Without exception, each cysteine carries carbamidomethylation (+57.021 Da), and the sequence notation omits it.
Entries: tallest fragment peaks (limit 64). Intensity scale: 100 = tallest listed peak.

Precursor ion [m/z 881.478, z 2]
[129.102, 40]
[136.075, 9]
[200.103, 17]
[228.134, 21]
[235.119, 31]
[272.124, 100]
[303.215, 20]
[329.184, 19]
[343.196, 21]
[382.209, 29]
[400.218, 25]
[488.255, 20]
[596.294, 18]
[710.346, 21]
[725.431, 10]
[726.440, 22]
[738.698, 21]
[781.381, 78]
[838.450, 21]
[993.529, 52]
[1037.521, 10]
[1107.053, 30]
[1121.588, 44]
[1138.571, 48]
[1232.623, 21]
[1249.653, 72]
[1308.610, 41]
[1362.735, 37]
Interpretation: LNTALQQIVANGTYQK 99%
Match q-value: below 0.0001
Protein's organism: Pseudomonas putida
Order not shown by the fragments: L1-N2, I8-V9, N11-K16
Fragment assignments: y7 at 781.381, y11 at 1249.653, y9 at 993.529, y10 at 1121.588, y1-H2O at 129.102, y12 at 1362.735, b4-H2O at 382.209, b4 at 400.218, b2 at 228.134, y6 at 710.346, y11-NH3 at 1232.623, b3 at 329.184, Y immonium at 136.075

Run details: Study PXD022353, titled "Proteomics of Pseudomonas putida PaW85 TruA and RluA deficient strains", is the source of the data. The sample material stems from Pseudomonas putida KT2440. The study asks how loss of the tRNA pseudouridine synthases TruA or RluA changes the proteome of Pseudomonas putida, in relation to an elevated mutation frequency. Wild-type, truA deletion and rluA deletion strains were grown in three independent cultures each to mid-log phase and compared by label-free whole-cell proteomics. Experimental condition: strain: PaW85 (KT2440 isogenic); material: whole cells; genotype: truA deletion; medium: M9 glucose + casamino acids; time: mid-log phase. Digestion protease: trypsin. MS/MS acquired on LTQ Orbitrap XL.